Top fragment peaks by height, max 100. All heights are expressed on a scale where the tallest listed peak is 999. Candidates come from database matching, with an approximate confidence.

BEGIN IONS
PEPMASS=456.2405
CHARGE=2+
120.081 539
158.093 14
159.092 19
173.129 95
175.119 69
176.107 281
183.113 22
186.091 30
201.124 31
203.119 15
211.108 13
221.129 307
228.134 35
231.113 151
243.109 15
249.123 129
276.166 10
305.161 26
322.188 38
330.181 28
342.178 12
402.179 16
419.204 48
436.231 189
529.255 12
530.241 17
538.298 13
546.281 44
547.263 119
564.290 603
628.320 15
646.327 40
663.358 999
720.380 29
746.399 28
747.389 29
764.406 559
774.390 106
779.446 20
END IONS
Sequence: FTVQNFR - 99%
Modified residues: none
Molecular formula: C42H62N12O11
Calculated mass: 910.4661 Da
Precursor mass error: +0.4 ppm
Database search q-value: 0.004
Residues whose order the peaks leave open: none
Ions assigned: y1 175.12, y2 322.19, y3 436.23, y4 564.29, y5 663.36, y6 764.41, b2 249.12, y1-NH3 158.09, y2-NH3 305.16, y3-NH3 419.20, y4-H2O 546.28, y4-NH3 547.26, y5-NH3 646.33, y6-H2O 746.40, b2-H2O 231.11, b3-H2O 330.18, a2 221.13, int TV-CO 173.13, int TV-H2O 183.11, int TV 201.12, int VQ 228.13, int QN 243.11, int VQN 342.18, imm(F) 120.08

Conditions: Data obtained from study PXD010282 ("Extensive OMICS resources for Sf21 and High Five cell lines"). The study covers Spodoptera frugiperda and Trichoplusia ni. Sample conditions: strain: High Five; material: cells; extract: tryptic peptides, high pH reversed-phase prefractionated; method: MaxQuant Andromeda peak list, HCD FTMS. The enzyme used for digestion was trypsin. Charge deconvolution was applied to those fragments whose charge was readable.